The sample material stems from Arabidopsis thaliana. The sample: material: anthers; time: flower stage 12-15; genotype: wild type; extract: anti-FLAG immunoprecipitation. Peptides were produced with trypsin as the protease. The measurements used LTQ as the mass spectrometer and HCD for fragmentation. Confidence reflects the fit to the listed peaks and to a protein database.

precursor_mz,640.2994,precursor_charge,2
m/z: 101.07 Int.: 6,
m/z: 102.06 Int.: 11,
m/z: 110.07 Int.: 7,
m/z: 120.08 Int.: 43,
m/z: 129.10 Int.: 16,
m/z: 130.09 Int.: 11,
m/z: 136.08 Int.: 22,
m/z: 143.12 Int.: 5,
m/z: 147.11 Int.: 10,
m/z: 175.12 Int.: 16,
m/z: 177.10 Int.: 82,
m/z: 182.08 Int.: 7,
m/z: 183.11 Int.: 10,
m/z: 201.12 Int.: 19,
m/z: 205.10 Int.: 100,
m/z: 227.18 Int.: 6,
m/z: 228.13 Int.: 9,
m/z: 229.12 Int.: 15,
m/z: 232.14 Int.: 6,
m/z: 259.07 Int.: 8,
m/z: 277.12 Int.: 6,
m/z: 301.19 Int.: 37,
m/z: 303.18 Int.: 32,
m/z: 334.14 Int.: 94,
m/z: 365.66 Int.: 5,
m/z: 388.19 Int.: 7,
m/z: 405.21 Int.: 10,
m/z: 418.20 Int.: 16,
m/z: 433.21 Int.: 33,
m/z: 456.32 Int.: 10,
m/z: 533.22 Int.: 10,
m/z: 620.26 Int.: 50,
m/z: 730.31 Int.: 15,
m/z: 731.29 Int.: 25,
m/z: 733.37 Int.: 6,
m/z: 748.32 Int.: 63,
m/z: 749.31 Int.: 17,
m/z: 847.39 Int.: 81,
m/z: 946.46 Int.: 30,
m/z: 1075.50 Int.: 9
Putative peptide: GFEVVQSDDAGR
ID confidence: 99%
Mods: none | Elemental formula: C53H82N16O21 | Calculated monoisotopic mass: 1278.5840 Da | Explained intensity: 81% | Residues the ladder does not order: G1-F2
Marked peaks:
- 101.07: imm. Q
- 102.06: imm. E
- 120.08: imm. F
- 175.12: y1
- 177.10: a2
- 201.12: internal-EV-CO
- 205.10: b2
- 228.13: internal-VQ
- 229.12: internal-EV
- 232.14: y2
- 277.12: internal-FE
- 303.18: y3
- 334.14: b3
- 365.66: y7-H2O++
- 405.21: a4
- 418.20: y4
- 433.21: b4
- 533.22: y5
- 620.26: y6
- 730.31: y7-H2O
- 731.29: y7-NH3
- 748.32: y7
- 847.39: y8
- 946.46: y9
- 1075.50: y10